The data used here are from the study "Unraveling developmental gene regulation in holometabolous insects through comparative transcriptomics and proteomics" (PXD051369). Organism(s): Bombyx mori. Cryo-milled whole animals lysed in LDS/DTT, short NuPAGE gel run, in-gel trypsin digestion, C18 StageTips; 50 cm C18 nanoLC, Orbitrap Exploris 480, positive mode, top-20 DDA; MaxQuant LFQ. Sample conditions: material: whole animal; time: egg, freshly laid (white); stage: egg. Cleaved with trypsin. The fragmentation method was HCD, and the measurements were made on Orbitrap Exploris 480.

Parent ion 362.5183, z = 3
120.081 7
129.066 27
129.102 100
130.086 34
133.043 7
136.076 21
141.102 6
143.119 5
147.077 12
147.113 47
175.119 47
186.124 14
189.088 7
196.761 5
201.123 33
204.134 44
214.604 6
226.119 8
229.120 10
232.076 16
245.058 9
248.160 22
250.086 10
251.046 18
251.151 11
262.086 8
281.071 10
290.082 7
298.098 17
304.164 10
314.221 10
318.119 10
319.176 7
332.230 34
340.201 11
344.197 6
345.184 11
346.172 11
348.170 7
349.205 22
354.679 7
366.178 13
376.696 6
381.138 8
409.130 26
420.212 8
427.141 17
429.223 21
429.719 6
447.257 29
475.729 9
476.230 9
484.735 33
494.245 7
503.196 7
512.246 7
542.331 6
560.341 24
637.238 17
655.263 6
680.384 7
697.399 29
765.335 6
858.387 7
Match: VEC(+57.02)HLDKGK, 99%
PTMs: carbamidomethylation on C3; Chemical formula: C45H76N14O15S; Precursor mass error: -0.4 ppm; Explained intensity: 56%; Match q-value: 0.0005; Taxon: Bombyx mori; Precursor neutral mass: 1084.533 Da; Stretches of unproven order: V1-E2
Ion assignments:
ion	m/z
y1-H2O	129.10
y1-NH3	130.09
immonium C(cam)	133.04
y1	147.11
y2-H2O	186.12
a2	201.12
y2	204.13
b2	229.12
y3-H2O	314.22
y3	332.23
y6-H2O++	340.20
y6++	349.21
internal HLD	366.18
internal EC(+57.02)H-H2O	409.13
y7-H2O++	420.21
internal EC(+57.02)H	427.14
y7++	429.22
y4	447.26
y8-H2O++	484.74
y5-H2O	542.33
y5	560.34
y6	697.40